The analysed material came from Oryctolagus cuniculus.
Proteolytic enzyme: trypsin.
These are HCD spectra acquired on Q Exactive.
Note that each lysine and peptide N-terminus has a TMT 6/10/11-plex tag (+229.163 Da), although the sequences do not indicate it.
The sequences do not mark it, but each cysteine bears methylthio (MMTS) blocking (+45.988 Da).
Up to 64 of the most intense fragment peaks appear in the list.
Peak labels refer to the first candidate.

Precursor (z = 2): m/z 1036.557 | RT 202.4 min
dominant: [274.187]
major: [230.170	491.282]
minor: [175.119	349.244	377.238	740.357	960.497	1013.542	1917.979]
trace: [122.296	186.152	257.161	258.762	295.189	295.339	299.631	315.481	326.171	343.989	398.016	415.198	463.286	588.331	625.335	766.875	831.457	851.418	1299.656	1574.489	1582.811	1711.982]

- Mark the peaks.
  175.12  y1
274.19  y2
1013.54  y9
377.24  b1
491.28  b2
588.33  b3
831.46  b6
960.50  b7
257.16  y2-NH3
349.24  a1
463.29  a2
326.17  internal EVP
415.20  internal PPGY
625.34  internal PPGYPL
230.17  cleaved tag

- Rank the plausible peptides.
  FNPVSGEVPPGYPLDVR (99%)

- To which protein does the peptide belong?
  Hemopexin (HPX, P20058), residues 211 to 227; it is shared, with other genes numbering 1.

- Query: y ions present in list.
  y1, y2 and y9.

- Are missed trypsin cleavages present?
  There are none.